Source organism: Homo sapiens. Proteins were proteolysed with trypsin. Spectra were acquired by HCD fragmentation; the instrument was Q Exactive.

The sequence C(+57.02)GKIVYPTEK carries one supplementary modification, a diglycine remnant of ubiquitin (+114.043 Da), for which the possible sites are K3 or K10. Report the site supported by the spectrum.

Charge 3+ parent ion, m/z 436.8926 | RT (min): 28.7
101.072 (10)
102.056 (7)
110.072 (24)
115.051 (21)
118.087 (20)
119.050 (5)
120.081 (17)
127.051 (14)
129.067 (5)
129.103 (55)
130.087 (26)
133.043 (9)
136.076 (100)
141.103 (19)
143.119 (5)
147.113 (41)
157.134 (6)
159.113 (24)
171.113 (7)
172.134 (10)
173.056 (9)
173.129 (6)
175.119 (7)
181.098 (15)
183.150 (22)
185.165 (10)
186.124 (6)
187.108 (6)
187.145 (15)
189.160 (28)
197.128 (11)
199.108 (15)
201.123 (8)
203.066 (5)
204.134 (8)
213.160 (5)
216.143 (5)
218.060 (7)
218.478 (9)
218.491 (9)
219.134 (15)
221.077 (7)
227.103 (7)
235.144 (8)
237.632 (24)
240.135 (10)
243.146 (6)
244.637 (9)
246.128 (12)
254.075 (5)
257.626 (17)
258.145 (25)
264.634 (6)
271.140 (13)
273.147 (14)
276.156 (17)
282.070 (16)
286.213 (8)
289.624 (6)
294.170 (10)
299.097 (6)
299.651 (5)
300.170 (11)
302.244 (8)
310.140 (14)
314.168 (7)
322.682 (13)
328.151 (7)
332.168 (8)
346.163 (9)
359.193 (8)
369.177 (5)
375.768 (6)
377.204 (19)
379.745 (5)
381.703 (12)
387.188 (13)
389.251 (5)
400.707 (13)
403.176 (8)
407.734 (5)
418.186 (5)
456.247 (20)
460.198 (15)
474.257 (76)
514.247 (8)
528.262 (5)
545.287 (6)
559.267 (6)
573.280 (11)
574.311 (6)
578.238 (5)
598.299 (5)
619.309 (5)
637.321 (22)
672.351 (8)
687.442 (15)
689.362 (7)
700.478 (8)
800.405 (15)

K3 bears the modification, and the peptide is C(+57.02)GK(+114.04)IVYPTEK. What is seen for y1+ at 147.113, y4++ at 237.632 and y4+ at 474.257 fits K3 and does not fit K10.

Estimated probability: 0.99
Labelled peaks:
mz,ion
102.056,imm. E
129.103,y1-H2O+
130.087,y1-NH3+
133.043,a1+
136.076,imm. Y
147.113,y1+
218.060,b2+
237.632,y4++
258.145,y2-H2O+
276.156,y2+
310.140,internal-PTE-H2O
328.151,internal-PTE
359.193,y3-H2O+
377.204,y3+
456.247,y4-H2O+
460.198,b3+
474.257,y4+
545.287,a4+
573.280,b4+
619.309,y5-H2O+
637.321,y5+
672.351,b5+